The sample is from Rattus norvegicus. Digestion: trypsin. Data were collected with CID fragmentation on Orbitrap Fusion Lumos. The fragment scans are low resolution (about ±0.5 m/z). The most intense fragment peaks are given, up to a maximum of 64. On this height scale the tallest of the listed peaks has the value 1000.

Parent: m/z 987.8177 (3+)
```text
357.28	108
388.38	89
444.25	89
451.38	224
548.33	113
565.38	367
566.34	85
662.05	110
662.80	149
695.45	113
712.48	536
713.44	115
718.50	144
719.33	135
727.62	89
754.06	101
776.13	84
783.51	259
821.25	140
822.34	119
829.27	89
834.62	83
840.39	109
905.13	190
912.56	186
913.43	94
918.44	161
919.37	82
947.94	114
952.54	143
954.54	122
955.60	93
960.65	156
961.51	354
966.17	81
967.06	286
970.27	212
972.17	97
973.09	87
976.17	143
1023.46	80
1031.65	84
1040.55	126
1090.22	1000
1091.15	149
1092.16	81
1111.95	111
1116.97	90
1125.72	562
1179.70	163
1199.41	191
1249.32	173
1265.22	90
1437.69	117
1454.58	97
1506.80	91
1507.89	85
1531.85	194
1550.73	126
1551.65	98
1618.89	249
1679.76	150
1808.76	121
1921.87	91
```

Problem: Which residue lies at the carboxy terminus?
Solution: K (lysine).

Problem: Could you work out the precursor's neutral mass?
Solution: It comes to 2960.431 Da, via (m/z − 1.00728) × 3.

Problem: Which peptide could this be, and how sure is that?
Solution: [Acetyl]-M[Oxidation]ENSTTTISREELEELQEAFNK[TMTpro]
Assignment confidence: very strong

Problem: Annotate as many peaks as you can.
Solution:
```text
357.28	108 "unknown"
388.38	89 "unknown"
444.25	89 "unknown"
451.38	224 "y1"
548.33	113 "y2-NH3"
565.38	367 "y2"
566.34	85 "y2 M+1"
662.05	110 "unknown"
662.80	149 "unknown"
695.45	113 "y3-NH3"
712.48	536 "y3"
713.44	115 "y3 M+1"
718.50	144 "unknown"
719.33	135 "unknown"
727.62	89 "unknown"
754.06	101 "unknown"
776.13	84 "b13++"
783.51	259 "y4"
821.25	140 "unknown"
822.34	119 "unknown"
829.27	89 "unknown"
834.62	83 "unknown"
840.39	109 "b14++"
905.13	190 "b15++"
912.56	186 "y5"
913.43	94 "y5 M+1"
918.44	161 "b8-H2O"
919.37	82 "unknown"
947.94	114 "unknown"
952.54	143 "b16-H2O++"
954.54	122 "unknown"
955.60	93 "unknown"
960.65	156 "unknown"
961.51	354 "b16++"
966.17	81 "unknown"
967.06	286 "unknown"
970.27	212 "y13++"
972.17	97 "unknown"
973.09	87 "unknown"
976.17	143 "unknown"
1023.46	80 "b9"
1031.65	84 "unknown"
1040.55	126 "y6"
1090.22	1000 "b18++"
1091.15	149 "unknown"
1092.16	81 "unknown"
1111.95	111 "unknown"
1116.97	90 "unknown"
1125.72	562 "b19++"
1179.70	163 "b10"
1199.41	191 "b20++"
1249.32	173 "unknown"
1265.22	90 "y19++"
1437.69	117 "b12"
1454.58	97 "unknown"
1506.80	91 "y10-H2O"
1507.89	85 "y10-H2O M+1"
1531.85	194 "unknown"
1550.73	126 "b13"
1551.65	98 "b13 M+1"
1618.89	249 "unknown"
1679.76	150 "b14"
1808.76	121 "b15"
1921.87	91 "b16"
```

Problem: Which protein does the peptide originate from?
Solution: Plastin 1 (Pls1, A0A0G2QC04), residues 1 to 22.